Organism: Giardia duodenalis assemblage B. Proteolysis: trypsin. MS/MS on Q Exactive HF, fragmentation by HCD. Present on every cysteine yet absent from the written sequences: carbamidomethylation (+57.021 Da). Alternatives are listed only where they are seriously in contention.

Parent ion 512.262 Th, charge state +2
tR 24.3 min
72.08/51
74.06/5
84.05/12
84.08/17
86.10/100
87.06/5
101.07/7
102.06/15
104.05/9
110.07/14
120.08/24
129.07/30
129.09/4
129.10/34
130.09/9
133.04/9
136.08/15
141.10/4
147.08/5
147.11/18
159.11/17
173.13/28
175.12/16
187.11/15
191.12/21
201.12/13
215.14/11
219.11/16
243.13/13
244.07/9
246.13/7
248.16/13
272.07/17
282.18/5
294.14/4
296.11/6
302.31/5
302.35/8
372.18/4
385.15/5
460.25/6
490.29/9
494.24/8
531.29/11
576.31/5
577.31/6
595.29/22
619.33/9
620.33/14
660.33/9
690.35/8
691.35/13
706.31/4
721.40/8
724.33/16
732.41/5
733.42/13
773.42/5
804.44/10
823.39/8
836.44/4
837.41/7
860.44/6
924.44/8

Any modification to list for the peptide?
Yes; oxidation on M7.

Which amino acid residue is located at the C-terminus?
Arginine, written R.

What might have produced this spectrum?
VSLETAM[Oxidation]TR [very strong, 99%]

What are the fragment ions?
86.10 (immonium L/I) | 72.08 (immonium V) | 595.29 (y5) | 159.11 (a2) | 175.12 (y1) | 724.33 (y6) | 102.06 (immonium E) | 187.11 (b2) | 84.05 (immonium E-H2O) | 531.29 (y5-CH4SO) | 104.05 (immonium M) | 660.33 (y6-CH4SO) | 924.44 (y8) | 494.24 (y4) | 837.41 (y7) | 860.44 (y8-CH4SO) | 282.18 (b3-H2O) | 74.06 (immonium T) | 706.31 (y6-H2O)

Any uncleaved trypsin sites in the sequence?
None.

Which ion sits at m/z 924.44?
Peak at m/z 924.44, assigned y8: the last 8 residues (SLETAMTR), charge 1+.